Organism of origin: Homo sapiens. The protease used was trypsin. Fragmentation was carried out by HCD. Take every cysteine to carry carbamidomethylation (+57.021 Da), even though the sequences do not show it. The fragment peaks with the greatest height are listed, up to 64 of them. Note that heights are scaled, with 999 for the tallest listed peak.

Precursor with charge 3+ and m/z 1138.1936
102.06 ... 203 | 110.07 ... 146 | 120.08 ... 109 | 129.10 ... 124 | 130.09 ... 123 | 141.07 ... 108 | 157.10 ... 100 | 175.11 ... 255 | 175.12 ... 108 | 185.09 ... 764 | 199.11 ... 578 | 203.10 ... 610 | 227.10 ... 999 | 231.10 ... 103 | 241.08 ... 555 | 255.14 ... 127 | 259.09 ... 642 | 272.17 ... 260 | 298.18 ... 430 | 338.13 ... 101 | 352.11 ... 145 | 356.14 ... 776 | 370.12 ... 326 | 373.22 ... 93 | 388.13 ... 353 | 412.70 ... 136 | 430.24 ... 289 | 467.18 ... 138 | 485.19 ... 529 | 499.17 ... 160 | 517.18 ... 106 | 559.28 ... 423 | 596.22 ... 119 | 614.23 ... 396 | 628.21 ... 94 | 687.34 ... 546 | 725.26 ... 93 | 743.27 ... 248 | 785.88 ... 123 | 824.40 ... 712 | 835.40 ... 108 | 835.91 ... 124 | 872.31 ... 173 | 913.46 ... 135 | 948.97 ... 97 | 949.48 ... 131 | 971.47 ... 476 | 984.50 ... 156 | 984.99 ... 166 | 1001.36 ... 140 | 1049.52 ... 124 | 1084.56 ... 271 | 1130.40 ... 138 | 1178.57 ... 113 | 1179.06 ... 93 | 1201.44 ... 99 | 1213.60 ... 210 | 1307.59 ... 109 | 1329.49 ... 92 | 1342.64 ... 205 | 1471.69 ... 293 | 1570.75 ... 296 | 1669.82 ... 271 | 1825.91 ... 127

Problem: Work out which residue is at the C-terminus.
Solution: Arginine (R)

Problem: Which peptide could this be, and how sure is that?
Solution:
1. TTIPEEEEEEEEAAGVVVEEELFHQQ[Deamidated]GTPR (confidence 0.95)

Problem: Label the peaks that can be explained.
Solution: 272.17 y2, 373.22 y3, 430.24 y4, 559.28 y5, 687.34 y6, 824.40 y7, 412.70 y7^2+, 971.47 y8, 1084.56 y9, 1213.60 y10, 1342.64 y11, 1471.69 y12, 1570.75 y13, 785.88 y13^2+, 1669.82 y14, 1825.91 y16, 913.46 y16^2+, 948.97 y17^2+, 984.50 y18^2+, 203.10 b2, 255.14 y2-NH3, 185.09 b2-H2O, 298.18 b3-H2O, 175.11 a2, 129.10 internal-GV-CO, 157.10 internal-GV, 199.11 internal-TP, 227.10 internal-PE, 231.10 internal-EE-CO, 241.08 internal-EE-H2O, 259.09 internal-EE, 338.13 internal-PEE-H2O, 356.14 internal-PEE, 370.12 internal-EEE-H2O, 388.13 internal-EEE, 485.19 internal-PEEE, 517.18 internal-EEEE, 614.23 internal-PEEEE, 743.27 internal-PEEEEE, 102.06 E immonium, 110.07 H immonium, 120.08 F immonium, 949.48 y17^2+ iso1

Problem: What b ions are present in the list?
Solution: b2.

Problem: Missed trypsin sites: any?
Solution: Missed cleavages: none.

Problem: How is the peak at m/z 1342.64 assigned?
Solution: m/z 1342.64 is due to y11, that is, the last 11 residues (EELFHQQGTPR), charge 1+.